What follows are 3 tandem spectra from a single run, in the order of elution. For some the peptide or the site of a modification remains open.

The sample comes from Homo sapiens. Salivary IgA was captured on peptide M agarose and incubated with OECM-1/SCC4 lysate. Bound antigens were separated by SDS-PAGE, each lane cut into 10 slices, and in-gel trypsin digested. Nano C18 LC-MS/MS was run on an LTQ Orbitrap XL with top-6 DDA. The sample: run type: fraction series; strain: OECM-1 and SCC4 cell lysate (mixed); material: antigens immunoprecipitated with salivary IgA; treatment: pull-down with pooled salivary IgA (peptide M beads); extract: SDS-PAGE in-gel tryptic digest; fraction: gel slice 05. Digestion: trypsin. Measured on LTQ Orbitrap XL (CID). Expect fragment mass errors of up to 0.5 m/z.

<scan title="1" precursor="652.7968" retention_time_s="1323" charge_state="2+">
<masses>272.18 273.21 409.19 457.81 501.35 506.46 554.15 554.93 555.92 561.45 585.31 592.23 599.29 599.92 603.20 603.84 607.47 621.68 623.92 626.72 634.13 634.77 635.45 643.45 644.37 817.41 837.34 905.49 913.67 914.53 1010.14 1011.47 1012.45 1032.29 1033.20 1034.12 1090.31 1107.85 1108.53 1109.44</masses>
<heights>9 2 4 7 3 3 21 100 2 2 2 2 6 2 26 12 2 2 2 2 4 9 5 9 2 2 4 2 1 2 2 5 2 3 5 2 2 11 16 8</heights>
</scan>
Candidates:
  VPPPPPC(+57.02)C(+47.98)HPR (prob. 0.85)
Mods: carbamidomethylation on C7 and trioxidation on C8
Intensity explained: 62%
Order not fixed by the main ion series: C7-H9, P10-R11
Ions assigned: y2 at 272.18 | y7 2+ at 457.81 | y8 2+ at 506.46 | y9 2+ at 554.93 | b6 at 585.31 | y10 2+ at 603.20 | precursor-H2O 2+ at 643.45 | y7 at 914.53 | y8 at 1011.47 | y8 isotope at 1012.45 | y9 at 1108.53 | y9 isotope at 1109.44

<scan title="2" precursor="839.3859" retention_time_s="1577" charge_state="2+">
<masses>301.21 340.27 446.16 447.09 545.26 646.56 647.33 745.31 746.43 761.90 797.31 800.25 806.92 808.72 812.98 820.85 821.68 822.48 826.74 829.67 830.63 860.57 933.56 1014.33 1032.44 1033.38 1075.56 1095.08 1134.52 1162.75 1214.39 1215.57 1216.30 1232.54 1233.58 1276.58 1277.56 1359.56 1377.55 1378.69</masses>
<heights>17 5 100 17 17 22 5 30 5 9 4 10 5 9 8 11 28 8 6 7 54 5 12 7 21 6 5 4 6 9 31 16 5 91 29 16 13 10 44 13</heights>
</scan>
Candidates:
  HYTNSSQDVTVPC(+71.04)R (prob. 0.70)
Ions assigned: b2 at 301.21 | y3 at 446.16 | y3 isotope at 447.09 | y4 at 545.26 | y5 at 646.56 | y6 at 745.31 | y6 isotope at 746.43 | y13-H2O 2+ at 761.90 | b7-H2O at 800.25 | precursor-H2O 2+ at 830.63 | y7 at 860.57 | b8 at 933.56 | b9-H2O at 1014.33 | b9 at 1032.44 | b9 isotope at 1033.38 | y9 at 1075.56 | y10 at 1162.75 | b11-H2O at 1214.39 | b11 at 1232.54 | b11 isotope at 1233.58 | y11 at 1276.58 | y11 isotope at 1277.56 | y12-H2O at 1359.56 | y12 at 1377.55 | y12 isotope at 1378.69

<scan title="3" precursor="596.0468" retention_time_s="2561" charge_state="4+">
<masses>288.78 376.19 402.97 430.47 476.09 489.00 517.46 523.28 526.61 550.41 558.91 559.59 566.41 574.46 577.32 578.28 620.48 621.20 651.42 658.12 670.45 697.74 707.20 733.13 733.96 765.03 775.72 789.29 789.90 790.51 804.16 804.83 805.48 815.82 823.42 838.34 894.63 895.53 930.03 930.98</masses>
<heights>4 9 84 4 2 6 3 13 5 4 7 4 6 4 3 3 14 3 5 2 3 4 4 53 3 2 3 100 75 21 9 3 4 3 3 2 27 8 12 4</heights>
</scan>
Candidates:
  KGE(+14.02)TFSC(+57.02)M(+15.99)VGHEALPLAFTQK (prob. 0.55)
  KGETFSC(+57.02)M(+15.99)VGHE(+14.02)ALPLAFTQK (prob. 0.15)
  K(+14.02)GETFSC(+57.02)M(+15.99)VGHEALPLAFTQK (prob. 0.10)
The peaks do not settle the modification site.
Ions assigned (top candidate): y3 at 376.19 | y7 2+ at 402.97 | y4 at 523.28 | b17 3+ at 620.48 | b13 2+ at 733.13 | b14 2+ at 789.29 | y7 at 804.16 | b16 2+ at 894.63 | b17 2+ at 930.03